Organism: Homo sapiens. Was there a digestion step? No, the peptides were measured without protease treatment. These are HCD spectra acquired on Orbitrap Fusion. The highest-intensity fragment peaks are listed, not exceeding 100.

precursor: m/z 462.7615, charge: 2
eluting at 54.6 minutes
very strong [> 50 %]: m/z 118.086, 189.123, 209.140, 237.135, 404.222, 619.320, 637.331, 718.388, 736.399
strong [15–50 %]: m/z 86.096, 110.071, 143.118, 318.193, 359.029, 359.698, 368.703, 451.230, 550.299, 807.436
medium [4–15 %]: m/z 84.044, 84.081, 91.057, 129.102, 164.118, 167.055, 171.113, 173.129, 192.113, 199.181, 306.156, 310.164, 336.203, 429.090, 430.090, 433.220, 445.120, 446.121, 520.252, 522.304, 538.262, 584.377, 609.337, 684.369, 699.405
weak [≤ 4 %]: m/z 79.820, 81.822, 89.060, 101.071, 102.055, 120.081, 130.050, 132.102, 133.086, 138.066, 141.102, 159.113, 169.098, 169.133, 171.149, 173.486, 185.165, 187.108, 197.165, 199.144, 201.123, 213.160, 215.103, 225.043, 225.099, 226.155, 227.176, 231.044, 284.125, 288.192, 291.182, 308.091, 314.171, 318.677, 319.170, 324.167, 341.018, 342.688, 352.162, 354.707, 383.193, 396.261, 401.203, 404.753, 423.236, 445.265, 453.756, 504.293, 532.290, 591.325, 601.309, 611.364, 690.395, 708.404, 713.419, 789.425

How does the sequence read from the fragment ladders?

The precursor appears at m/z 462.7615 with charge 2+; its neutral mass is 923.508 Da.

The y ladder begins at 19.018 (water plus a proton) and is read from the C-terminus:
y1 118.086: +99.068 = V
y2 189.123: +71.037 = A
y3 288.192: +99.069 = V
Mass difference, last y ion to MH+: 636.32 = a gap (residues unknown)

Beginning at a proton (1.007), read the b ions from the N-terminus:
b2 237.135: +236.128 = a mass that would fit H + V
b3 336.203: +99.068 = V
b4 451.230: +115.027 = D
b5 550.299: +99.069 = V
b6 637.331: +87.032 = S
b7 736.399: +99.068 = V
b8 807.436: +71.037 = A
MH+ less water exceeds the last b ion by 99.07, corresponding to V

These singly charged ions give only part of the sequence: [236.128]VDVSVAV.

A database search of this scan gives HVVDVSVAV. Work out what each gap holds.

236.128 = HV (calculated 236.127)
Calculated mass 923.508 Da; observed 923.508 Da.

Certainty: near certain, 99%
Ion assignments: 110.071: H immonium, 118.086: y1+, 159.113: int(VS-CO), 169.098: int(VS-H2O), 171.113: y2-H2O+, 171.149: int(VV-CO), 187.108: int(VS), 189.123: y2+, 199.144: int(VV), 209.140: a2+, 215.103: int(VD), 237.135: b2+, 288.192: y3+, 310.164: b6-H2O++, 314.171: int(VVD), 318.193: b3-H2O+, 319.170: b6++, 336.203: b3+, 359.698: b7-H2O++, 368.703: b7++, 401.203: int(VDVS), 404.222: b8++, 423.236: a4+, 433.220: b4-H2O+, 451.230: b4+, 453.756: p-H2O++, 522.304: a5+, 532.290: b5-H2O+, 550.299: b5+, 609.337: a6+, 619.320: b6-H2O+, 637.331: b6+, 708.404: a7+, 718.388: b7-H2O+, 736.399: b7+, 789.425: b8-H2O+, 807.436: b8+